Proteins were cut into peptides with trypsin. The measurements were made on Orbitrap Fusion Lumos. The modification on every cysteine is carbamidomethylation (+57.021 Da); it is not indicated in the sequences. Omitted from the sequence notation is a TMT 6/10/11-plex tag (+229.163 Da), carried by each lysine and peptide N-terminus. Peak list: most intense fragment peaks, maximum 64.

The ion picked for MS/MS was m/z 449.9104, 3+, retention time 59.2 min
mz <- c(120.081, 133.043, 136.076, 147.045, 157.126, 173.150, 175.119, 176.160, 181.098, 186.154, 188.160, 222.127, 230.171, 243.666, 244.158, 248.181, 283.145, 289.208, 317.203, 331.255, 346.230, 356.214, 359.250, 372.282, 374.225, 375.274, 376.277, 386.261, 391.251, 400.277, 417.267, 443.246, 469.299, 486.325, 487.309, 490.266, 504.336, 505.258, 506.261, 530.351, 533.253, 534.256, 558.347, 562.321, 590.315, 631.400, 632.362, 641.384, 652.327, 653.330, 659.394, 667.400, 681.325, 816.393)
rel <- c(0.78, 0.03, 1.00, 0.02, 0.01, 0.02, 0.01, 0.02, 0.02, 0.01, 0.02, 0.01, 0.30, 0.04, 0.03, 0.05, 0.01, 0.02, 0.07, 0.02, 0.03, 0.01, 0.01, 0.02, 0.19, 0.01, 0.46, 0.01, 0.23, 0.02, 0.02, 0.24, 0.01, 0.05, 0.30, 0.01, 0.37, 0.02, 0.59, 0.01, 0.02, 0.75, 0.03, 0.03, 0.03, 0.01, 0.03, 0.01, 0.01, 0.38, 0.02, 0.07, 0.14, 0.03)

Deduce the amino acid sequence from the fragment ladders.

For precursor m/z 449.9104 and charge 3+: neutral mass 1346.709 Da.

The y series is read from the C-terminus and starts from water plus a proton (19.018):
y1 376.277: +357.259 = K(+229.16)
y2 504.336: +128.059 = Q
y3 667.400: +163.064 = Y
Taking the last y ion from MH+ leaves 680.32 = a gap, left open

b series read N-terminus first; origin at a proton (1.007):
b1 317.203: +316.196 = S with the terminal +229.16
b2 374.225: +57.022 = G
b3 534.256: +160.031 = C(+57.02)
b4 681.325: +147.069 = F
Subtract the last b ion from the whole peptide (MH+, less water): 648.38 = a gap, left open

Peptide matched to the spectrum: SGCFYQK, computed mass 1346.706 Da.

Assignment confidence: 0.99
Marked peaks: y1 at 376.277, y2 at 504.336, y3 at 667.400, b1 at 317.203, b2 at 374.225, b3 at 534.256, b4 at 681.325, y1-NH3 at 359.250, y2-H2O at 486.325, y2-NH3 at 487.309, y2-NH3^2 at 244.158, b2-H2O at 356.214, a1 at 289.208, a2 at 346.230, a3 at 506.261, a4 at 653.330, F immonium at 120.081, C(cam) immonium at 133.043, Y immonium at 136.076, cleaved tag at 230.171